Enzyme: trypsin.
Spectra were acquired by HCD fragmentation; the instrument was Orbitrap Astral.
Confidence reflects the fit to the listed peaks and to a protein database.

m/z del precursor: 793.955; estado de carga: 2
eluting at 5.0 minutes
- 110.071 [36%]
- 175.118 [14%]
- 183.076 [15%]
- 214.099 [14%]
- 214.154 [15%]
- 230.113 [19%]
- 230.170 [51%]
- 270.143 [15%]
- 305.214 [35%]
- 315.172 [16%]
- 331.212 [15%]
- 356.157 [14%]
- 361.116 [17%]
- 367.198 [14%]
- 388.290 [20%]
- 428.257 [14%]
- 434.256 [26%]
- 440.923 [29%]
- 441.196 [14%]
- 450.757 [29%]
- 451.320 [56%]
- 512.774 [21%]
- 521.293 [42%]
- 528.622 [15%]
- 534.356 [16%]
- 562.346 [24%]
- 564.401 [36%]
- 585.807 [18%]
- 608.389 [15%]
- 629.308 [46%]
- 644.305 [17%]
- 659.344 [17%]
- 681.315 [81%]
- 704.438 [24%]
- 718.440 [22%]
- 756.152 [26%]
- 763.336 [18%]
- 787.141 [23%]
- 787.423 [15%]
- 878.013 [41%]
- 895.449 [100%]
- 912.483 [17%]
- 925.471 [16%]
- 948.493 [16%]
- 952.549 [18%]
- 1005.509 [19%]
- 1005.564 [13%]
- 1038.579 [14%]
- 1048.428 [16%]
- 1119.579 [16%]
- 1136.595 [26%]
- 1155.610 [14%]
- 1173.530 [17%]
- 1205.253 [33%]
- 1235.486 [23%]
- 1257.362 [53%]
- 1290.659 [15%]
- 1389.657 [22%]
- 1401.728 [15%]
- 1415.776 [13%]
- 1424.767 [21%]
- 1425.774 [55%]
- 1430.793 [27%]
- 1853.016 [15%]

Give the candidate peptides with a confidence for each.
(tmtpro)-ESC(cam)ITQLK(tmtpro) (0.98)

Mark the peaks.
895.45,b5
681.32,b3
451.32,y1
521.29,b2
564.40,y2
305.21,tag ion
434.26,b1
1136.60,b7
1005.51,b6-18
1119.58,b7-17